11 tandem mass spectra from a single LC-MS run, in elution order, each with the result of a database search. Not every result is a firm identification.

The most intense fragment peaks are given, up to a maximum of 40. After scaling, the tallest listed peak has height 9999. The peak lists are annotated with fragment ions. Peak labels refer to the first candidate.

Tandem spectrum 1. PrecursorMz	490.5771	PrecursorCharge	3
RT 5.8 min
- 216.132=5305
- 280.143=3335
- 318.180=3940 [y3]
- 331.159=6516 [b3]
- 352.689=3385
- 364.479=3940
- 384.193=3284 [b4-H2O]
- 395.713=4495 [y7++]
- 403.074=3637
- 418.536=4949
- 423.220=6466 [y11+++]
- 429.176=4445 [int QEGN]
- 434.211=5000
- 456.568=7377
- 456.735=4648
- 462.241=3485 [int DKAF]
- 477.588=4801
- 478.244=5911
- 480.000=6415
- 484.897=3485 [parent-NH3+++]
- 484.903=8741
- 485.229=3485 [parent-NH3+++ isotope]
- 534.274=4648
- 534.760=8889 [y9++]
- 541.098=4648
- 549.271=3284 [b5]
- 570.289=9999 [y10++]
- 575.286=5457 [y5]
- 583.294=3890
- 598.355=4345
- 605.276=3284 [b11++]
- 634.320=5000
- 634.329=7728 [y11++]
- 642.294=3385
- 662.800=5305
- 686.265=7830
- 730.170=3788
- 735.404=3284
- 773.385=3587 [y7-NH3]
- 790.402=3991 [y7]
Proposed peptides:
1) SDKAFMSKQEGNK: secure, 99%
Observed mass: 1468.709 Da

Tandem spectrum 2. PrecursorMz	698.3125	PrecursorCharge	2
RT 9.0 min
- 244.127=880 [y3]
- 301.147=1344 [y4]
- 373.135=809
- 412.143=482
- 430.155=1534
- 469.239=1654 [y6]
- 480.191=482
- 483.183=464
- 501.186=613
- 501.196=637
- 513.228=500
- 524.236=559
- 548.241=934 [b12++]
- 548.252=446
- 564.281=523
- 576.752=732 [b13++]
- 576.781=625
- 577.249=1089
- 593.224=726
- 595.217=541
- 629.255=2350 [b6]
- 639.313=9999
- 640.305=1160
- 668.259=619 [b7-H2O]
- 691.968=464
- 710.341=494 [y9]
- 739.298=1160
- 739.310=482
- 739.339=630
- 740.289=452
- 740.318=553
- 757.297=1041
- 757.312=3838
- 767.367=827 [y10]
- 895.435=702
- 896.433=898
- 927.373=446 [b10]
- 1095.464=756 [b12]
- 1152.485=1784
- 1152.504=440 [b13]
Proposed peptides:
1) GDRGENGSPGAPGAPG: favoured, 75%
2) GDRGENGSPGPAGAPG: outside chance, 10%
Two adjacent residues could be the other way round.
Observed mass: 1394.610 Da

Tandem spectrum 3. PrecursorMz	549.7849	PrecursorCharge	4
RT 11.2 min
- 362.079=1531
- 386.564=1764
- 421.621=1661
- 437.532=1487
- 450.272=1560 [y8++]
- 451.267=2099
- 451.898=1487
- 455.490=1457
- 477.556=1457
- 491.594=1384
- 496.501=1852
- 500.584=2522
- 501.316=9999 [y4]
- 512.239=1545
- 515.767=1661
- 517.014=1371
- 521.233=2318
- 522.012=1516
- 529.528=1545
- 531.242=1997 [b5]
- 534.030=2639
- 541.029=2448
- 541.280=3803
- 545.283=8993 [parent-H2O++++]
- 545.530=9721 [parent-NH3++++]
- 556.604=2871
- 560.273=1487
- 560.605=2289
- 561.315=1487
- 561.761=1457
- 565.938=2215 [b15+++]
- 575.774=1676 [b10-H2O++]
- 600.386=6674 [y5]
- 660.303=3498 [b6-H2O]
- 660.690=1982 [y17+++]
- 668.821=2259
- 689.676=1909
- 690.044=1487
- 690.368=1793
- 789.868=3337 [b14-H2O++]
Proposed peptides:
1) ESDKAFM[+15.9949]SKQEGNKVVNRL: probable, 90%
Observed mass: 2195.110 Da

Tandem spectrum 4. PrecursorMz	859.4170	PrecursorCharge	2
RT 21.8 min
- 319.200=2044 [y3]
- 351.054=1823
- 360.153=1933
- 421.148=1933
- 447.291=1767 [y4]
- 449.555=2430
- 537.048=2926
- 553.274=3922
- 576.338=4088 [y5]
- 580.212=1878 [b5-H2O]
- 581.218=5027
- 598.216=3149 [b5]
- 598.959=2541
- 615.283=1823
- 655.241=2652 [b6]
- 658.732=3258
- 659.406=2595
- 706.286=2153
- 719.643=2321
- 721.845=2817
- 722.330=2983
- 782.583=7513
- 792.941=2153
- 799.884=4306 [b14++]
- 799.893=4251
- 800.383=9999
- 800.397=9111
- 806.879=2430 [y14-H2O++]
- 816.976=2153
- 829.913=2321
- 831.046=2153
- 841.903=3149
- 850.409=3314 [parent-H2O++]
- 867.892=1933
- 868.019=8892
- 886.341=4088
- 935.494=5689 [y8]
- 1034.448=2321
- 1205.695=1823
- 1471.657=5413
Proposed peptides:
1) SMTDYGKDLMEKAKT: secure, 99%
Protein: Apolipoprotein A-II (Apoa2, P09813); Observed mass: 1716.819 Da

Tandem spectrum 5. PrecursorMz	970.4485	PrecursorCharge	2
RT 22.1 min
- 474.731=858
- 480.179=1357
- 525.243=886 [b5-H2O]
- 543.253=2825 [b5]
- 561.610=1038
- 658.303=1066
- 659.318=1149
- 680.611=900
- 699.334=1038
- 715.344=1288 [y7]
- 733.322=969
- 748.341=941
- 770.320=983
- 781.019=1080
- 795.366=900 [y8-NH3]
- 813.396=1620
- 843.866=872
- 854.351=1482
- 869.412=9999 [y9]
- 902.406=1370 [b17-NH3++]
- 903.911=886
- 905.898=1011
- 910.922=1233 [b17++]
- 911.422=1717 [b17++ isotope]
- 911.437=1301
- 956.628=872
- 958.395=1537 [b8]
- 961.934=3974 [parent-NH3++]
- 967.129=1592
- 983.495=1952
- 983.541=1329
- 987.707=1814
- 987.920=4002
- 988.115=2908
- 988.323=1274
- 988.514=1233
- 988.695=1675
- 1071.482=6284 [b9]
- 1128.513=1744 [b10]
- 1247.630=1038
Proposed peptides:
1) NGKDQNDWIGPPNNNGVT: probable, 90%
Observed mass: 1938.882 Da

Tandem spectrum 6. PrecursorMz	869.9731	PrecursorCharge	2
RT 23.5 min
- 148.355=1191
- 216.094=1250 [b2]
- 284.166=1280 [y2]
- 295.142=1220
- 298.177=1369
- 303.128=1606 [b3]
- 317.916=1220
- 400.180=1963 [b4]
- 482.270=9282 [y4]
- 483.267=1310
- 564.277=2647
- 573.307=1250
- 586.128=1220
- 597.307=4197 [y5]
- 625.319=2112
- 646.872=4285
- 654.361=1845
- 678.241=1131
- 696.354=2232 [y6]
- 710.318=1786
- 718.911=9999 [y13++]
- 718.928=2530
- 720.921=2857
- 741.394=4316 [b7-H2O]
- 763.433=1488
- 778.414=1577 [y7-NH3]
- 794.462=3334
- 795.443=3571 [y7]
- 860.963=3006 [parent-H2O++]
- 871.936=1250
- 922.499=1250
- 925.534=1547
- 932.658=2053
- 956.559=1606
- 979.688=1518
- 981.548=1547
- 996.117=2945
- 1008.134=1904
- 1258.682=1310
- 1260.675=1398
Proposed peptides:
1) SQSPLFVGKVVDPTHK: probable, 90%
Protein: Alpha-1-antitrypsin 1-5 (Serpina1e, Q00898); Observed mass: 1737.932 Da

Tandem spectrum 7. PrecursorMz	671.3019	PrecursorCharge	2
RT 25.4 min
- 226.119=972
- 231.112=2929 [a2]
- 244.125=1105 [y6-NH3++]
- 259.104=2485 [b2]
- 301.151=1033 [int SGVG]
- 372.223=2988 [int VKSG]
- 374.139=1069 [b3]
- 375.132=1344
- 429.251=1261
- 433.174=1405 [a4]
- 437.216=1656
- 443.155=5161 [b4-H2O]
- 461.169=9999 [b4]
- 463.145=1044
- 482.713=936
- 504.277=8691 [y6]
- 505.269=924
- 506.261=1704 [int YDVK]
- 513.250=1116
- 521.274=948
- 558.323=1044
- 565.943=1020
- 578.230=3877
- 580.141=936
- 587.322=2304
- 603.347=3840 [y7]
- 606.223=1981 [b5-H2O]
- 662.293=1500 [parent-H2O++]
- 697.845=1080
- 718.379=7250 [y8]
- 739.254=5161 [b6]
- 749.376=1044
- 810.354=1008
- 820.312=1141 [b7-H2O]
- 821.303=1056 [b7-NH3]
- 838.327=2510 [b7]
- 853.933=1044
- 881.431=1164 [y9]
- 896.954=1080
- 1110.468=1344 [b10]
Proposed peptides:
1) [-17.0265]-QFDSYDVKSGVGG: secure, 99%
Protein: Collagen alpha-1(III) chain (Col3a1, P08121); Observed mass: 1340.589 Da

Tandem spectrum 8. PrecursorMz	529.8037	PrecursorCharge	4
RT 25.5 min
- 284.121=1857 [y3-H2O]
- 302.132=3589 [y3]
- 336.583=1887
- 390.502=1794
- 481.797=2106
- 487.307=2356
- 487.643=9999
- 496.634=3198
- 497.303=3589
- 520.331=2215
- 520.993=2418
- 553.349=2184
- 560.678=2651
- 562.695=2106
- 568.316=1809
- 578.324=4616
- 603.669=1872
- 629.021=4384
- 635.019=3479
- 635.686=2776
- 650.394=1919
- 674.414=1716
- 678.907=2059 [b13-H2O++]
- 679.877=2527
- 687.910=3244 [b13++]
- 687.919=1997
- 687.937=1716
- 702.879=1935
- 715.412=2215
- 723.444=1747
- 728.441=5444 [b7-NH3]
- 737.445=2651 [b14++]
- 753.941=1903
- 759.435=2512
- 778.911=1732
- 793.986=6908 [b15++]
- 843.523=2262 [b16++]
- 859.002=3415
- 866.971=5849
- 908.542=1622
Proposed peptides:
1) VPALVHKDTVVKSVIVEPEG: probable, 90%
Protein: Pregnancy zone protein (Pzp, Q61838); Observed mass: 2115.186 Da

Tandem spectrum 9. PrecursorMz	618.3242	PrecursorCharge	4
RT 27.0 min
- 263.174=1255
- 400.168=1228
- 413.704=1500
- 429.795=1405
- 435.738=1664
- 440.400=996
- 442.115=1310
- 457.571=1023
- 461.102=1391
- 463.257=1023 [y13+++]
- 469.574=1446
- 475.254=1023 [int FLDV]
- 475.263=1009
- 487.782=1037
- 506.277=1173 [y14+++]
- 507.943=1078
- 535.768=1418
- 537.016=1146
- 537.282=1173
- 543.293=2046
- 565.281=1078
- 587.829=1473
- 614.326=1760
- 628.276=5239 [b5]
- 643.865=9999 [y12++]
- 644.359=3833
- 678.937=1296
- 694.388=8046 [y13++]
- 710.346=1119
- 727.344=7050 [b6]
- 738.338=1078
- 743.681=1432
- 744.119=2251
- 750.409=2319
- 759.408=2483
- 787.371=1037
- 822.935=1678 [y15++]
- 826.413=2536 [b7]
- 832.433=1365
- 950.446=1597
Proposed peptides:
1) DHFLDVVQETPTDVGKARSSRI: probable, 90%
Protein: Sushi, von Willebrand factor type A, EGF and pentraxin domain-containing protein 1 (Svep1, A2AVA0); Observed mass: 2469.268 Da

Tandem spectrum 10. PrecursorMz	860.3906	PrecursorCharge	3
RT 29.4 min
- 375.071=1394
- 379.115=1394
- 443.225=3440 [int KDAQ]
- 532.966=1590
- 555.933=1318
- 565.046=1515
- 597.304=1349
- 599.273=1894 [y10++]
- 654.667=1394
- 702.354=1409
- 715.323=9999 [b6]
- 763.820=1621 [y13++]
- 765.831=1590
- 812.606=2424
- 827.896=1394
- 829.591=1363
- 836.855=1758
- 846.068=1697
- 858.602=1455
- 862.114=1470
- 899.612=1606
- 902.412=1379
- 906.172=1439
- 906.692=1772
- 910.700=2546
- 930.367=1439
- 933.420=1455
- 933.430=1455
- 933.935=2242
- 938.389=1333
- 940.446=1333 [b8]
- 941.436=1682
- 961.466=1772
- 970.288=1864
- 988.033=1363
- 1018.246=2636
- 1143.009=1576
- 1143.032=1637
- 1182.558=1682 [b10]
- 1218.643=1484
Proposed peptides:
1) [+42.0106]-TEKDAQPQLEEADDDLDSKLNY: uncertain, 60%
Observed mass: 2578.150 Da

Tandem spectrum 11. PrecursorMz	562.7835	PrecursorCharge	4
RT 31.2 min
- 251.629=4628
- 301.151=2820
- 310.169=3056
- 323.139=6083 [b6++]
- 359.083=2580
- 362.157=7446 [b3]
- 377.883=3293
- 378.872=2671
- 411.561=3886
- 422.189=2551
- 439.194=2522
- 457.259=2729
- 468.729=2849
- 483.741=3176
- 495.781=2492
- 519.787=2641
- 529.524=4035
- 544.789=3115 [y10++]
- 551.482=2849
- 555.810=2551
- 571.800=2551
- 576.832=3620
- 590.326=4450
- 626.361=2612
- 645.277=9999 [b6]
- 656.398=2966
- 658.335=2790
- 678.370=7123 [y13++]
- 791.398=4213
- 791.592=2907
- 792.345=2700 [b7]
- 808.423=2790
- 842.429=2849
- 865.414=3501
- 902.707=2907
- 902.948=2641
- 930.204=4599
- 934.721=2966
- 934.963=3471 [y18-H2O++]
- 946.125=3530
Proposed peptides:
1) SHHPADFTPAVHASLDKFLAS: uncertain, 45%
2) SHHPADFTPAVHASLDKFIAS: uncertain, 45%
The sequence fits with Ile and with Leu.
Observed mass: 2247.105 Da

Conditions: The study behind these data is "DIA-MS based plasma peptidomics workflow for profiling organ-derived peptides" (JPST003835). organism=Mus musculus. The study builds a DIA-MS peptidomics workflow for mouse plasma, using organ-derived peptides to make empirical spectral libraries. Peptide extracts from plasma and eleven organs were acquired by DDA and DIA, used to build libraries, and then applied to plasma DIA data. Peptides analyzed as is, no protease digest. Spectra were acquired on timsTOF HT.